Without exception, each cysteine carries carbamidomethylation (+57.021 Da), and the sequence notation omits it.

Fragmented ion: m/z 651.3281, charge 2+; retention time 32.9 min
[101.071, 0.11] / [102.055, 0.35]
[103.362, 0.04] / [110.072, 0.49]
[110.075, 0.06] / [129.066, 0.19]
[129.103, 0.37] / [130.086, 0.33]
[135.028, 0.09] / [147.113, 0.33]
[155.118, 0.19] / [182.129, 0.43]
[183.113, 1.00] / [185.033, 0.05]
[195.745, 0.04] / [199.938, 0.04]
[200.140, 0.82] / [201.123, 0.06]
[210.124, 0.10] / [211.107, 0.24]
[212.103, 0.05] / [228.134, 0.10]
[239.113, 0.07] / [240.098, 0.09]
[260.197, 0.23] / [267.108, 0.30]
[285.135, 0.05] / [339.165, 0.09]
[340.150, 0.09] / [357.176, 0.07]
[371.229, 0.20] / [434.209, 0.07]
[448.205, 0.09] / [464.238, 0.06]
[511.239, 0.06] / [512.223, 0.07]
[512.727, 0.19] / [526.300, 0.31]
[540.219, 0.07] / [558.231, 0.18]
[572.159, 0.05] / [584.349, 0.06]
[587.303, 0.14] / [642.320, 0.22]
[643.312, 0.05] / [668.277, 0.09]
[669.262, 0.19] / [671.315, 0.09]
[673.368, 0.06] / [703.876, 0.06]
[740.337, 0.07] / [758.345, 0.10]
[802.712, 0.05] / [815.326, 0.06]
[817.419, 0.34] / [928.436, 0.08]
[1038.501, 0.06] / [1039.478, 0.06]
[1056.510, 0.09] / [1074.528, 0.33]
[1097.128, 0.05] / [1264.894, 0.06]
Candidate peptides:
1. QVEQGSFHELK | very high, 99%
Elemental formula: C57H88N16O19
Theoretical neutral mass: 1300.6412 Da
Error: +0.4 ppm
Bonds covered: 8 of 10
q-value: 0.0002
Neutral mass: 1300.642 Da
Explained peaks: 147.113 (y1+), 260.197 (y2+), 526.300 (y4+), 673.368 (y5+), 817.419 (y7+), 1074.528 (y9+), 587.303 (y10++), 228.134 (b2+), 357.176 (b3+), 129.103 (y1-H2O+), 130.086 (y1-NH3+), 371.229 (y3-H2O+), 464.238 (y8-H2O++), 1056.510 (y9-H2O+), 210.124 (b2-H2O+), 211.107 (b2-NH3+), 339.165 (b3-H2O+), 340.150 (b3-NH3+), 758.345 (b7-H2O+), 448.205 (b8-H2O++), 512.727 (b9-H2O++), 101.071 (a1+), 200.140 (a2+), 642.320 (prec-H2O++), 239.113 (int HE-CO), 267.108 (int HE), 285.135 (int FH), 102.055 (imm(E)), 110.072 (imm(H))

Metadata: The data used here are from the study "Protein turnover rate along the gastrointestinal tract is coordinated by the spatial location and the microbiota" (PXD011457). Species: Mus musculus. Recorded for this sample: fraction: SAX fraction pH 11. Proteolysis: trypsin. Acquired with HCD fragmentation.